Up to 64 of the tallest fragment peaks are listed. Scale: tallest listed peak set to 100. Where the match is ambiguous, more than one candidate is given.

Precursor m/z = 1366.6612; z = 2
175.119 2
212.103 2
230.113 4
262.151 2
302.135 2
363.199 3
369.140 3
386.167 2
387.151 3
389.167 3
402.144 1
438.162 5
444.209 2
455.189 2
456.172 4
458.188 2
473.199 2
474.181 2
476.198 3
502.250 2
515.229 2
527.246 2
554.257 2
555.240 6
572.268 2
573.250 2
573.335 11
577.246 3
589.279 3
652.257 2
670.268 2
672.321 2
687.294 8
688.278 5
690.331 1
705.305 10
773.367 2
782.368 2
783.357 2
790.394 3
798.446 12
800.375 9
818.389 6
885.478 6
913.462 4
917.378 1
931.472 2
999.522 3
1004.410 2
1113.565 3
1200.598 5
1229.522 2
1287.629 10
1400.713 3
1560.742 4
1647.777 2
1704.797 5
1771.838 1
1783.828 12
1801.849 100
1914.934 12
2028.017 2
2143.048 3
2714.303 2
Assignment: QTSSSVDIIPGSC(+57.02)ISSNNSPQPLTSR (very strong, 99%)
Modified residues: carbamidomethylation on C13
Chemical formula: C111H186N34O44S
Monoisotopic mass: 2731.3083 Da
Error: -0.2 ppm
Explained intensity: 82%
Bonds covered: 19 of 25
Protein match: Metabotropic glycine receptor (Gpr158, D4A6L0)
Organism: Rattus norvegicus
Measured neutral mass: 2731.308 Da
Residues whose order the peaks leave open: Q1-T2, S3-V6, P20-Q21, P22-L23
Fragment matches: 175.119: y1; 212.103: b2-18; 230.113: b2; 262.151: y2; 302.135: int. SVD; 363.199: y3; 386.167: b4-18; 387.151: b4-17; 389.167: int. SSVD; 402.144: int. PGSC(+57.02); 473.199: b5-18; 474.181: b5-17; 515.229: int. PGSC(+57.02)I; 572.268: b6-18; 573.250: b6-17; 573.335: y5; 687.294: b7-18; 688.278: b7-17; 705.305: b7; 790.394: a8; 798.446: y7; 800.375: b8-18; 818.389: b8; 885.478: y8; 913.462: b9-18; 931.472: b9; 999.522: y9; 1113.565: y10; 1200.598: y11; 1287.629: y12; 1400.713: y13; 1560.742: y14; 1647.777: y15; 1704.797: y16; 1783.828: y17-18; 1801.849: y17; 1914.934: y18; 2028.017: y19; 2143.048: y20

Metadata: Sample source (organism): Rattus norvegicus. Sample conditions: material: hippocampus; time: young adult (8 weeks old at start); tmt mix: ethanol gavage and water gavage rats; fraction: 13. For digestion, trypsin was used. Acquisition instrument: Q Exactive HF.